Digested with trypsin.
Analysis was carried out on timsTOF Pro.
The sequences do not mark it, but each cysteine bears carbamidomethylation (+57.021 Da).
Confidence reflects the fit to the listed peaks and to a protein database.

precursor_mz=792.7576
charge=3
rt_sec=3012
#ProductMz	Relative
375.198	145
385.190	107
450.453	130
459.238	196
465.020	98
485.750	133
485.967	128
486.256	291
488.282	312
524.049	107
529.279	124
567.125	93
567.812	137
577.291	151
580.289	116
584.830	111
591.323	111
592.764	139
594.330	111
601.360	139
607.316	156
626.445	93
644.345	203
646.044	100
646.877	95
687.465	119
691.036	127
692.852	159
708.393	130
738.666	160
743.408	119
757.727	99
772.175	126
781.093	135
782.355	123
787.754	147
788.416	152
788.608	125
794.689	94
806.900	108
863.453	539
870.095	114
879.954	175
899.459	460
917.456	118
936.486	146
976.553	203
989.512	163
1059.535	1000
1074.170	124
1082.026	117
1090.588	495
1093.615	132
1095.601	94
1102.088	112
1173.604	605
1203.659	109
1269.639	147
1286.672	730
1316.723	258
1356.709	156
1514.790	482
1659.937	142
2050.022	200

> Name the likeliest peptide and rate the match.
TRAEASTISAANLNLDFILAER - 0.99

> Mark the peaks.
375.198 y3
459.238 b9²⁺
485.750 b10-H2O²⁺
488.282 y4
529.279 b5
601.360 y5
863.453 y7
879.954 b17-NH3²⁺
899.459 b9-H2O
917.456 b9
936.486 b18-NH3²⁺
976.553 y8
1059.535 b11
1090.588 y9
1173.604 b12
1203.659 y10
1269.639 b13-NH3
1286.672 b13
1659.937 y15

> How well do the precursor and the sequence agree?
Expected m/z 792.7554; deviation +2.7 ppm.

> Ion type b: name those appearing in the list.
b5, b9, b11, b12 and b13.

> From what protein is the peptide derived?
RagB/SusD domain protein (Fjoh_1406, A5FK32), residues 448 to 469.